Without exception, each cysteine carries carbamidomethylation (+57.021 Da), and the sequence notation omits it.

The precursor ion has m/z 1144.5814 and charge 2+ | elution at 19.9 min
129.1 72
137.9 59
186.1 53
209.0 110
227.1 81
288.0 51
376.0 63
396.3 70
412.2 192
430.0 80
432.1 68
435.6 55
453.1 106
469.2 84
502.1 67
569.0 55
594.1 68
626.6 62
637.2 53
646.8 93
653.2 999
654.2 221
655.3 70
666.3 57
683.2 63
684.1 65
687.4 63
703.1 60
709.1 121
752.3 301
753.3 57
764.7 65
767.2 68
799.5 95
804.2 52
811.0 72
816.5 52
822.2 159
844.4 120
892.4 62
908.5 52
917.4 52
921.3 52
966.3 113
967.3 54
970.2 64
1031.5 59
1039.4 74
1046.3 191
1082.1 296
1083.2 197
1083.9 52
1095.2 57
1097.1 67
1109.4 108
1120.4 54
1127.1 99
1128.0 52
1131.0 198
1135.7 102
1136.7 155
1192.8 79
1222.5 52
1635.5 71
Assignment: AHEDQQLNGTEVTIVPSGPPAK 0.90
Modified residues: none
Formula: C98H158N28O35
Monoisotopic mass: 2287.1444 Da
Precursor error: +1.7 ppm
Cleavages seen: 10 of 21
Observed mass: 2287.148 Da
Fragment ions:
129.1 72 y1-H2O
137.9 59 unknown
186.1 53 unknown
209.0 110 b2
227.1 81 unknown
288.0 51 unknown
376.0 63 unknown
396.3 70 unknown
412.2 192 y4
430.0 80 unknown
432.1 68 unknown
435.6 55 unknown
453.1 106 b4
469.2 84 y5
502.1 67 unknown
569.0 55 unknown
594.1 68 unknown
626.6 62 unknown
637.2 53 unknown
646.8 93 unknown
653.2 999 y7
654.2 221 y7 13C
655.3 70 unknown
666.3 57 unknown
683.2 63 unknown
684.1 65 unknown
687.4 63 unknown
703.1 60 unknown
709.1 121 b6
752.3 301 y8
753.3 57 y8 13C
764.7 65 unknown
767.2 68 unknown
799.5 95 unknown
804.2 52 b7-H2O
811.0 72 unknown
816.5 52 unknown
822.2 159 b7
844.4 120 unknown
892.4 62 unknown
908.5 52 unknown
917.4 52 unknown
921.3 52 unknown
966.3 113 y10
967.3 54 y10 13C
970.2 64 unknown
1031.5 59 y20-H2O^2+
1039.4 74 unknown
1046.3 191 unknown
1082.1 296 unknown
1083.2 197 unknown
1083.9 52 unknown
1095.2 57 unknown
1097.1 67 unknown
1109.4 108 y21^2+
1120.4 54 unknown
1127.1 99 unknown
1128.0 52 unknown
1131.0 198 unknown
1135.7 102 prec-H2O^2+
1136.7 155 unknown
1192.8 79 unknown
1222.5 52 unknown
1635.5 71 unknown

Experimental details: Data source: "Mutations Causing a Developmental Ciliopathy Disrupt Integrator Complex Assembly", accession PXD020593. Species in the dataset: Drosophila melanogaster and Homo sapiens. The sample: strain: S2. Digestion was done with trypsin. Tandem mass spectra were obtained on Orbitrap Fusion. Fragment masses are of low resolution, good to about 0.5 m/z.